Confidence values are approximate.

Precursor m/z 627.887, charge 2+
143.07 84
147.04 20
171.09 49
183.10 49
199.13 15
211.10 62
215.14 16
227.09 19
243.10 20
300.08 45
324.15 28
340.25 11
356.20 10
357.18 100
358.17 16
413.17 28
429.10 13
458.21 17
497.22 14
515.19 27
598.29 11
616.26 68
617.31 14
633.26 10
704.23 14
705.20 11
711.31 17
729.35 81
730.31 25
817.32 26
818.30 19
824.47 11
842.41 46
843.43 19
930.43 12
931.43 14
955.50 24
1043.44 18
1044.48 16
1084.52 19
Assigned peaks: 147.04 = y1 | 616.26 = y5 | 729.35 = y6 | 842.41 = y7 | 955.50 = y8 | 300.08 = b2 | 413.17 = b3 | 598.29 = y5-H2O | 711.31 = y6-H2O | 824.47 = y7-H2O | 617.31 = y5 isotope | 730.31 = y6 isotope | 843.43 = y7 isotope
Assignment: LWLLLM(+15.99)PPKK (secure)
Calculated mass: 1253.7570 Da | Share of listed intensity explained: 37% | Cleavages seen: 5 of 9 | From protein: NB-ARC (Tery_1587, Q115F8) | Position in protein: 359-368 | Species: Trichodesmium erythraeum | Observed mass: 1253.759 Da | Order not fixed by the main ion series: L1-W2, M6-K9

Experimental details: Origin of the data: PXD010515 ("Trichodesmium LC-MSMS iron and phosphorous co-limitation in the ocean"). In terms of species, the sample is from Trichodesmium erythraeum IMS101. Sample details: strain: IMS101. Proteins were digested with trypsin. The measurements were made on Orbitrap Fusion. Fragments were measured at unit resolution, so match them within 0.5 m/z.